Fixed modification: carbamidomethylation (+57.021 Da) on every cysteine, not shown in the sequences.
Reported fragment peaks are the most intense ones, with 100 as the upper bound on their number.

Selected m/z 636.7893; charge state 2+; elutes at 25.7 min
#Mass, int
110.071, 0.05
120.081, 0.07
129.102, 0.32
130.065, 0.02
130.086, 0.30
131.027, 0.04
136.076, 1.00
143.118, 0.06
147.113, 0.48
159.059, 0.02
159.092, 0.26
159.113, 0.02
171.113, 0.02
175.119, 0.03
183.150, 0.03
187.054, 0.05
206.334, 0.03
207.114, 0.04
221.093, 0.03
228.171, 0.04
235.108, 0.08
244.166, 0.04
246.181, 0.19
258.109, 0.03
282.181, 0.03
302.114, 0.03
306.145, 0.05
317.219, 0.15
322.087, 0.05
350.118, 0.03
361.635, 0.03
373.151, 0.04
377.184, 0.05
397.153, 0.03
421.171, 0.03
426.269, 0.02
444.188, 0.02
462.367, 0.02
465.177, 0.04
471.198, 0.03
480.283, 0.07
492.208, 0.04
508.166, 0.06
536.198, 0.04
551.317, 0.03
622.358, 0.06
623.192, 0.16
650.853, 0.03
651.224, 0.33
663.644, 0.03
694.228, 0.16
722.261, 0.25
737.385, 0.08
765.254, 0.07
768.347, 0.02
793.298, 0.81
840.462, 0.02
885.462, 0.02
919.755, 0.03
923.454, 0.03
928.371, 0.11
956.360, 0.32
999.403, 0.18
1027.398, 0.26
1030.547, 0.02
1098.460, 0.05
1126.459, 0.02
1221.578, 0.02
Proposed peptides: none found
Measured neutral mass: 1271.564 Da

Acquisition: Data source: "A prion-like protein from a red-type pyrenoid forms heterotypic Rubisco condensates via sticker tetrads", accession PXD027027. The sample was prepared from Phaeodactylum tricornutum CCAP 1055/1. The sample: strain: CCAP 1055/1; material: cells, soluble lysate fraction; extract: anti-Rubisco co-immunoprecipitation; treatment: DSP crosslinking. Digestion was done with trypsin. Fragmentation by HCD; spectra measured on Q Exactive.